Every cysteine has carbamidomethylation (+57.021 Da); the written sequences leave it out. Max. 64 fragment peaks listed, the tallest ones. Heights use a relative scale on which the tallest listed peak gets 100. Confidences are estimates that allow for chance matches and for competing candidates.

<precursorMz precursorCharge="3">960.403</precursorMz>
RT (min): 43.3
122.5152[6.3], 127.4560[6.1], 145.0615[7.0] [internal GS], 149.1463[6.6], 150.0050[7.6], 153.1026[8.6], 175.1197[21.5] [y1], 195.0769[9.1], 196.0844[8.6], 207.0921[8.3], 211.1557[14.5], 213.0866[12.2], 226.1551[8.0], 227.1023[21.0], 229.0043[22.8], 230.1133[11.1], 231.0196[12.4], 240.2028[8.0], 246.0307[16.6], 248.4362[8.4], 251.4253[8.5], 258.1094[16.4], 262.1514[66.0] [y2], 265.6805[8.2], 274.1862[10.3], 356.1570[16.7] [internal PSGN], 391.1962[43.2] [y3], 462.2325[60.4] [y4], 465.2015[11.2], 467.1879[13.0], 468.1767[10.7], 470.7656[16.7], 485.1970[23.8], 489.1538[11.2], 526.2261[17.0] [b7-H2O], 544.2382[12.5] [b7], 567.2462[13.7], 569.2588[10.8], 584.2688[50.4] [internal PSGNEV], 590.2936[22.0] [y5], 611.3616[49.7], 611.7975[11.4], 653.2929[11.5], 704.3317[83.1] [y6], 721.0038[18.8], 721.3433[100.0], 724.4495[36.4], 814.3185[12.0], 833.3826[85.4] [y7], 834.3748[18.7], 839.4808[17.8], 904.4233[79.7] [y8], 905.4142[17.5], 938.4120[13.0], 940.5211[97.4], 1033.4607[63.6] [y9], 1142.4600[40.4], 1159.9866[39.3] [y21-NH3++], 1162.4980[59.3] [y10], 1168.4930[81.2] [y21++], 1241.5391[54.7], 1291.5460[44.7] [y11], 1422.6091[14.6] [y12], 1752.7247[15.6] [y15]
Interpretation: GGSGDAVPSGNEVSENMEEEAENQAESR
Certainty: fairly confident, 90%
Theoretical neutral mass: 2878.1795 Da
Backbone bonds with an ion: 14 of 27
Protein's organism: Homo sapiens
Order taken from the database: G1-V7, P8-V13, S14-N16

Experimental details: Sample origin: Homo sapiens. Fragmentation | HCD.